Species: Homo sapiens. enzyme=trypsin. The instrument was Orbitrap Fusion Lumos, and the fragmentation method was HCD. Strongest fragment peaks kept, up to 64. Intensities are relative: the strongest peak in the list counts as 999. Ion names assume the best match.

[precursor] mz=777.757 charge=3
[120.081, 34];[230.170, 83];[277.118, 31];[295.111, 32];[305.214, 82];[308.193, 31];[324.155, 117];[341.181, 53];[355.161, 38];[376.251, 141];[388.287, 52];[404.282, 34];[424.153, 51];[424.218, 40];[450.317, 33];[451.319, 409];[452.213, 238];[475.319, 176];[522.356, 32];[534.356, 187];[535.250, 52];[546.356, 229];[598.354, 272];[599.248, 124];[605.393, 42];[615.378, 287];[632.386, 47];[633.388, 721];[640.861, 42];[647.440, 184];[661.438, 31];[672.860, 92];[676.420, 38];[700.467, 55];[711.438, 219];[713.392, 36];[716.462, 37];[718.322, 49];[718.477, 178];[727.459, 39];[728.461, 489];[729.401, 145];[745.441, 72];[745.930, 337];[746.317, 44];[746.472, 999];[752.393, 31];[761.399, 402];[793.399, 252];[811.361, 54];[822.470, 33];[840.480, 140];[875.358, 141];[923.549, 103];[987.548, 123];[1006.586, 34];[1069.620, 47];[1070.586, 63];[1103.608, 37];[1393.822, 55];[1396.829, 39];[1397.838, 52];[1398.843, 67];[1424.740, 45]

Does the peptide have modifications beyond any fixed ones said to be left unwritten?
Yes. Modification(s): a TMTpro tag on the N-terminus, oxidation on M10, oxidation on M14 and a TMTpro tag on K15.

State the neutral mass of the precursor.
2330.249 Da, found by subtracting 1.00728 from the m/z and multiplying the difference by 3.

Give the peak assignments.
- y1+, 451.32
- y2+, 598.35
- y3+, 711.44
- y4+, 840.48
- y5+, 987.55
- y10++, 793.40
- b1+, 376.25
- b2+, 475.32
- b3+, 546.36
- b4+, 633.39
- b5+, 746.47
- b8+, 1069.62
- y2-CH4SO+, 534.36
- y3-CH4SO+, 647.44
- y4-H2O+, 822.47
- y5-CH4SO+, 923.55
- y6-CH4SO+, 1070.59
- y9-CH4SO+, 1424.74
- y10-CH4SO++, 761.40
- b4-H2O+, 615.38
- b5-H2O+, 728.46
- a4+, 605.39
- a5+, 718.48
- internal-FE, 277.12
- internal-M[+15.9949]F, 295.11
- internal-PPE, 324.16
- internal-PEQ, 355.16
- internal-M[+15.9949]FE, 424.15
- internal-PPEQ, 452.21
- internal-PPEQM[+15.9949], 599.25
- internal-PPEQM[+15.9949]F, 746.32
- imm(F), 120.08
- cleaved tag, 305.21

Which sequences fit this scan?
[+304.2071]-AVASLPPEQM[+15.9949]FELM[+15.9949]K[+304.2071] - 0.99

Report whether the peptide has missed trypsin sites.
Zero missed sites.

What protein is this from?
Cleavage stimulation factor subunit 2 (CSTF2, P33240), residues 131 to 145 (not unique: other genes encoding it, 1).

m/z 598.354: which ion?
The peak at m/z 598.354 is y2+: the last 2 residues (MK), charge 1+.